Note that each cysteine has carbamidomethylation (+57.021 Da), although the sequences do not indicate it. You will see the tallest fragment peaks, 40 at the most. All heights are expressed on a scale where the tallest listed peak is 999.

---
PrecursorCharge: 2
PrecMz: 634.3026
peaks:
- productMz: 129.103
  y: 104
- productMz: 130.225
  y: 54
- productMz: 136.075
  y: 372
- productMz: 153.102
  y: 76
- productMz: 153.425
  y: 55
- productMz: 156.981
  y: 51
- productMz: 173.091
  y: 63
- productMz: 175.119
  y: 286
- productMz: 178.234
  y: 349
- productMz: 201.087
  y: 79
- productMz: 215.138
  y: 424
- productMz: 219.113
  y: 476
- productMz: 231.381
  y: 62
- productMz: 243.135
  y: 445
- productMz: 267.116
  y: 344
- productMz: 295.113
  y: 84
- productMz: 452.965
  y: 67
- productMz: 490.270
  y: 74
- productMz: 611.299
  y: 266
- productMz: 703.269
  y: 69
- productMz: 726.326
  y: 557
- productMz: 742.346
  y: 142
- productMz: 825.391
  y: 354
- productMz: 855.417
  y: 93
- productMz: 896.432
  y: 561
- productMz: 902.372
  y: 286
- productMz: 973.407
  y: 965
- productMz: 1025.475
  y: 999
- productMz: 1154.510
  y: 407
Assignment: IEEAVDCYLR
Est. probability: 0.99
Calculated monoisotopic mass: 1266.5914 Da; Backbone bonds with an ion: 7 of 9; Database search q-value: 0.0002; Protein match: Alpha-soluble NSF attachment protein isoform X2 (LOC113499619, A0A7E5W5J8); Taxon: Trichoplusia ni; Measured neutral mass: 1266.591 Da; Order not fixed by the main ion series: C7-L9
Peak assignments: y8 (1025.48), y7 (896.43), y5 (726.33), b2 (243.14), a2 (215.14), y9 (1154.51), Y immonium (136.08), y6 (825.39), y1 (175.12), y4 (611.30), EA internal (201.09), EA-CO internal (173.09)

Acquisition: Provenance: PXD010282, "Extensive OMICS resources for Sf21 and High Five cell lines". Organisms in this study: Spodoptera frugiperda and Trichoplusia ni. Enzymatic digestion was performed using trypsin. Processing: isotope clusters collapsed and converted to charge 1; other peaks left as measured.